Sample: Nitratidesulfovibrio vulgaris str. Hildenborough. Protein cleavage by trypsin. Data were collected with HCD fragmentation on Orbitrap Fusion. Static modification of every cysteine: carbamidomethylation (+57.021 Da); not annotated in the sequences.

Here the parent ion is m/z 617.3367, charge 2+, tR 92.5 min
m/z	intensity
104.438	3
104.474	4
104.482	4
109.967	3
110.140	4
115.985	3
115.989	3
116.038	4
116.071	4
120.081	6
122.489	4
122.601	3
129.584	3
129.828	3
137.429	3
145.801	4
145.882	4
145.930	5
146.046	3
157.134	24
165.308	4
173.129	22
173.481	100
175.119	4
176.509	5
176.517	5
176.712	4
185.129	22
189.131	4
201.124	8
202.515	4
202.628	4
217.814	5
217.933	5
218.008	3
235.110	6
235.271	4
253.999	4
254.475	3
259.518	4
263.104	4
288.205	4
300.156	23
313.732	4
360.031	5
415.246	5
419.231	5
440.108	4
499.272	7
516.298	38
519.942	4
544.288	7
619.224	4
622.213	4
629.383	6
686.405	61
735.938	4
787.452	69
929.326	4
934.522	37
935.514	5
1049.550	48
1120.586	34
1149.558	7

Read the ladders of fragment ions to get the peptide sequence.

Converting the precursor at m/z 617.3367 (2+) to neutral mass gives 1232.659 Da.

For the y series, read from the C-terminus and start from water plus a proton (19.018):
y1 175.119: +156.101 = R
y2 288.205: +113.086 = L/I
y4 516.298: +228.093 = a gap that fits D + L/I, or E + V, or M + P, or N + N (order open)
y5 629.383: +113.085 = L/I
y6 686.405: +57.022 = G
y7 787.452: +101.047 = T
y8 934.522: +147.070 = F
y9 1049.550: +115.028 = D
y10 1120.586: +71.036 = A
How far from the last y ion to MH+? 113.08 = L/I

For the b series, read from the N-terminus and start from a proton (1.007):
b2 185.129: +184.122 = a gap that fits A + L/I (order open)
b3 300.156: +115.027 = D

What the steps support is LADFTGL[228.093]LR; they leave the rest open. Any L could be I.

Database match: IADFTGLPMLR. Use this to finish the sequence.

Gap 228.093 -> PM (228.093)
Total: 1232.659 Da calculated, 1232.659 Da from the precursor.

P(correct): 0.99
Explained peaks:
175.119: y1
288.205: y2
516.298: y4
629.383: y5
686.405: y6
787.452: y7
934.522: y8
1049.550: y9
1120.586: y10
185.129: b2
300.156: b3
499.272: y4-NH3
157.134: a2
235.110: int DF-CO
263.104: int DF
419.231: int FTGL
120.081: imm(F)